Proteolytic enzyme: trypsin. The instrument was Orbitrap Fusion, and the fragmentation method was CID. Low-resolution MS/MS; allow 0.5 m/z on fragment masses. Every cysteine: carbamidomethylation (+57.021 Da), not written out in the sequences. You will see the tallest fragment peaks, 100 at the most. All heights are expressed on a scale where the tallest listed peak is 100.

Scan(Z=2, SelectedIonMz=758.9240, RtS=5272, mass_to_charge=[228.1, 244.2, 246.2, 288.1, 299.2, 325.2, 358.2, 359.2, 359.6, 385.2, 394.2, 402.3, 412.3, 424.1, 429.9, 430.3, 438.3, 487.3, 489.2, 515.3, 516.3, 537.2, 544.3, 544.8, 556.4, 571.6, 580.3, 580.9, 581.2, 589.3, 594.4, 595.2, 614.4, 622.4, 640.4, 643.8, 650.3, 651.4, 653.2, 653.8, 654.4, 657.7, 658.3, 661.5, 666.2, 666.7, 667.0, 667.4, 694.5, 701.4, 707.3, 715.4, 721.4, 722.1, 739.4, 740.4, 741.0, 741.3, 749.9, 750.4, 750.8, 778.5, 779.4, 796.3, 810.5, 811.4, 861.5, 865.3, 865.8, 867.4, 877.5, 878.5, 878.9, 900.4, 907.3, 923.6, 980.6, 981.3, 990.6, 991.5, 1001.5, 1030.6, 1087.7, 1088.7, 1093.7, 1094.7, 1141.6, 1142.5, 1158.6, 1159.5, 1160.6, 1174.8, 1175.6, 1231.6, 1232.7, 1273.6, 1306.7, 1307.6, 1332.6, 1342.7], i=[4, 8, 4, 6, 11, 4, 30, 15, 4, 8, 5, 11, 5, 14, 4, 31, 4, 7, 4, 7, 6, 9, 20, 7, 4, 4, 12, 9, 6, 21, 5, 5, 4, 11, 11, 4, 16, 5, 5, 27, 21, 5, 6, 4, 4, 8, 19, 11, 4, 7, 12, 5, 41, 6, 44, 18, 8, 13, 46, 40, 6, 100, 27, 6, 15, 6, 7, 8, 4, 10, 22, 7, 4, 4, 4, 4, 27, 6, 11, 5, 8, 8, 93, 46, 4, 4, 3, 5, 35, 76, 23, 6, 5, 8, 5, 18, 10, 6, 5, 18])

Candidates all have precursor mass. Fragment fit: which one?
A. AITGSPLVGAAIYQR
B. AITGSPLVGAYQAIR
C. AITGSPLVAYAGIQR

Option B: AITGSPLVGAYQAIR.

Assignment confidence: confident
Peak labels: 288.1 [y_2], 325.2 [b_4-H2O], 359.2 [y_3], 402.3 [a_5], 412.3 [b_5-H2O], 430.3 [b_5], 487.3 [y_4], 544.3 [y_10++], 622.4 [b_7-H2O], 640.4 [b_7], 650.3 [y_5], 651.4 [y_5 M+1], 667.0 [y_13++], 721.4 [y_6], 739.4 [b_8], 740.4 [b_8 M+1], 749.9 [precursor-H2O++], 778.5 [y_7], 779.4 [y_7 M+1], 867.4 [b_10], 877.5 [y_8], 878.5 [y_8 M+1], 990.6 [y_9], 991.5 [y_9 M+1], 1030.6 [b_11], 1087.7 [y_10], 1088.7 [y_10 M+1], 1141.6 [b_12-NH3], 1158.6 [b_12], 1174.8 [y_11], 1175.6 [y_11 M+1], 1231.6 [y_12], 1232.7 [y_12 M+1], 1342.7 [b_14]